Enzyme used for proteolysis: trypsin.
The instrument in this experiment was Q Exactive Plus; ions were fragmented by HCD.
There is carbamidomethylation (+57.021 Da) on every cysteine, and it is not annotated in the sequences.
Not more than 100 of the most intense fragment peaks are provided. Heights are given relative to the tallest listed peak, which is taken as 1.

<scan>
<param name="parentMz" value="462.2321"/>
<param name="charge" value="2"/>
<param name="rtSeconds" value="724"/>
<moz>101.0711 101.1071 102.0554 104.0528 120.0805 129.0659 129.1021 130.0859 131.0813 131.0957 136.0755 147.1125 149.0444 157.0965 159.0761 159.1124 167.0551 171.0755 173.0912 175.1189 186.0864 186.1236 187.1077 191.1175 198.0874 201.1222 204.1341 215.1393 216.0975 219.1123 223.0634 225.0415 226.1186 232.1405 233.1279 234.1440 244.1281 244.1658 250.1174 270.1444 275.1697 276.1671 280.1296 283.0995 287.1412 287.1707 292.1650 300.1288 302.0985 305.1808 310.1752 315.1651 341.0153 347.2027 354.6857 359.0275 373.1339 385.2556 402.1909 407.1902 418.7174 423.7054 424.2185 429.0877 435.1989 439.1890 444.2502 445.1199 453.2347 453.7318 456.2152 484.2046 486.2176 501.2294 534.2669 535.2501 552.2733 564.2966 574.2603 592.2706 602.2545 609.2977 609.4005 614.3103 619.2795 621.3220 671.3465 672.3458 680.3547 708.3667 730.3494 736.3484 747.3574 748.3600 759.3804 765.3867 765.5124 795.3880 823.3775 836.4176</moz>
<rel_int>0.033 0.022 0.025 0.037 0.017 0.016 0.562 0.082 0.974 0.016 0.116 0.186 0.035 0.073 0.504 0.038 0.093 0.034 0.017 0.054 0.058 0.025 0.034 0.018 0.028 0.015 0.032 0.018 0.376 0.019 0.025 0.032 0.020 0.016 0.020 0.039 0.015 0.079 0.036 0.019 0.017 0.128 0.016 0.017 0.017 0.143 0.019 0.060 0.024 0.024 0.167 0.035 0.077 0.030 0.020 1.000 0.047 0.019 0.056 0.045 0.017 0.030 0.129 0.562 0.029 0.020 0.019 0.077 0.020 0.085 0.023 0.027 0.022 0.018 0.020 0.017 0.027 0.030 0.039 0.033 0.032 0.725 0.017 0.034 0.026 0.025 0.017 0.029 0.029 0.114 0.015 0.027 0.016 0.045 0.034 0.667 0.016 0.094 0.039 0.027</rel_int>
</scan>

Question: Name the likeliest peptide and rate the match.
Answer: SAGVGQNYK (99%)

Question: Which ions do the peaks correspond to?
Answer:
101.0711 → imm Q
101.1071 → imm K
129.0659 → int(AG)
129.1021 → y1-H2O
130.0859 → y1-NH3
131.0813 → a2
136.0755 → imm Y
147.1125 → y1
157.0965 → int(GV)
159.0761 → b2
186.0864 → int(GQ)
198.0874 → b3-H2O
216.0975 → b3
287.1707 → a4
292.1650 → y2-H2O
300.1288 → int(GQN)
310.1752 → y2
315.1651 → b4
354.6857 → y6++
407.1902 → y3-NH3
418.7174 → y8++
424.2185 → y3
534.2669 → y4-H2O
535.2501 → y4-NH3
552.2733 → y4
592.2706 → y5-NH3
609.2977 → y5
708.3667 → y6
748.3600 → y7-NH3
765.3867 → y7
836.4176 → y8

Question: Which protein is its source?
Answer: Superoxide dismutase copper chaperone (AXG93_1670s1050, A0A176WEE0), residues 361 to 369; the same sequence is also encoded elsewhere (other genes: 1).